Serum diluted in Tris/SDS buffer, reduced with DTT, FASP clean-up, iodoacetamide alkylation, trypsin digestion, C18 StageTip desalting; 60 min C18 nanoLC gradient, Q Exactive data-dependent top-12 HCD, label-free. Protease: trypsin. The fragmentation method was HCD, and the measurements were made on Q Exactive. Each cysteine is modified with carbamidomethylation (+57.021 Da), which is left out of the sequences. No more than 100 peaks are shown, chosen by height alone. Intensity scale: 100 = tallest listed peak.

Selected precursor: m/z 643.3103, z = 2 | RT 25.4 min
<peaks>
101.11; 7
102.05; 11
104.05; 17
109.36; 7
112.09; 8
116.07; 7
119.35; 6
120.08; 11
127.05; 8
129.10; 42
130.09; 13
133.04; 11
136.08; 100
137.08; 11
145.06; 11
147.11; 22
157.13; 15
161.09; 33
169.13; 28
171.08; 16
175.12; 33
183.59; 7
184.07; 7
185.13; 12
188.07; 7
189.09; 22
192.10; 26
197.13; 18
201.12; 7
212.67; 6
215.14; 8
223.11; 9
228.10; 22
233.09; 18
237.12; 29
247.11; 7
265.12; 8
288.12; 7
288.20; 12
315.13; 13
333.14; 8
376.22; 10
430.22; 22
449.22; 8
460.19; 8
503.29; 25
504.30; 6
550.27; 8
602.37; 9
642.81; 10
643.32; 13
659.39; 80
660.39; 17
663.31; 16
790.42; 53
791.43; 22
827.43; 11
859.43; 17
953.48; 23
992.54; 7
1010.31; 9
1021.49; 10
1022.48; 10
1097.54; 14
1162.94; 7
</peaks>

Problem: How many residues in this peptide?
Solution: It has 12 residues.

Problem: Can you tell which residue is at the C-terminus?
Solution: Arginine, R.

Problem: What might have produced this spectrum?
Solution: TSGSYMGVSQLR (99%)

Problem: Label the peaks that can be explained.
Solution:
104.05  M immonium
112.09  R-NH3 immonium
127.05  int SG-H2O
136.08  Y immonium
137.08  Y immonium iso1
145.06  int SG
161.09  a2
171.08  b2-H2O
175.12  y1
189.09  b2
228.10  b3-H2O
288.20  y2
315.13  b4-H2O
333.14  b4
503.29  y4
504.30  y4 iso1
602.37  y5
659.39  y6
660.39  y6 iso1
790.42  y7
791.43  y7 iso1
953.48  y8
1097.54  y10

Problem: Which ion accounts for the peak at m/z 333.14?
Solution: The ion at m/z 333.14 is b4, corresponding to the first 4 residues (TSGS), charge 1+.